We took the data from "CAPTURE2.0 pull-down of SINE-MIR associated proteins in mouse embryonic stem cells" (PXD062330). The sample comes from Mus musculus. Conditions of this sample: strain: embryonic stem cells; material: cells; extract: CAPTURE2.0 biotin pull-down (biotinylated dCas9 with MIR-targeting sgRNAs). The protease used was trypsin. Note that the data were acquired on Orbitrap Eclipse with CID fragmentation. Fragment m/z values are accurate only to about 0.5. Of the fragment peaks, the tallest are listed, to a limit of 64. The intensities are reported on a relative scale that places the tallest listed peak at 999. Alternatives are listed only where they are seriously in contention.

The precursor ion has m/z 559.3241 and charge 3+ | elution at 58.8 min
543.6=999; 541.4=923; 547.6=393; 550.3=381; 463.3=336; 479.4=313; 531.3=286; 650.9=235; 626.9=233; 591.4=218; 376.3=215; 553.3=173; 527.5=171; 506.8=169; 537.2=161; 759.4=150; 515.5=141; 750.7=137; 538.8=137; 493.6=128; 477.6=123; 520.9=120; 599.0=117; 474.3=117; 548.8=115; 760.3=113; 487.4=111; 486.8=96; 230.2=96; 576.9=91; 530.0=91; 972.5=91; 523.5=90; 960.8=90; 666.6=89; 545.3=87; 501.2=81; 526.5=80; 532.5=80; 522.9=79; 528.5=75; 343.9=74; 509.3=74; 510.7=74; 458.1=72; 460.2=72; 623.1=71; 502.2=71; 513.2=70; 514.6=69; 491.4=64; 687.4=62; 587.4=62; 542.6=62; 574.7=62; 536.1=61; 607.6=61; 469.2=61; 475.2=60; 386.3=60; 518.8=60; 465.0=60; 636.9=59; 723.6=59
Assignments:
376.3 → y1 +K(tmt)
463.3 → y2 +S
591.4 → y3 +Q
545.3 → y8^2
458.1 → b2 +(tmt)-ID
587.4 → b3 +E
386.3 → b5^2 +IA
972.5 → b7 +SN
486.8 → b7^2
543.6 → b8^2 +L
607.6 → b9^2 +Q
650.9 → b10^2 +S
687.4 → y4-NH3
Suggested sequence: (tmt)-IDEIASNLQSK(tmt)
Certainty: 0.99
Could also be: none found
PTMs: a TMT 6/10/11-plex tag on the N-terminus and a TMT 6/10/11-plex tag on K11; Elemental formula: C67[13C]8H128N16[15N]2O24; Mass error: -3.2 ppm; Bond coverage: 7 of 10; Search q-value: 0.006; Residues whose order the peaks leave open: I1-D2, I4-A5, S6-N7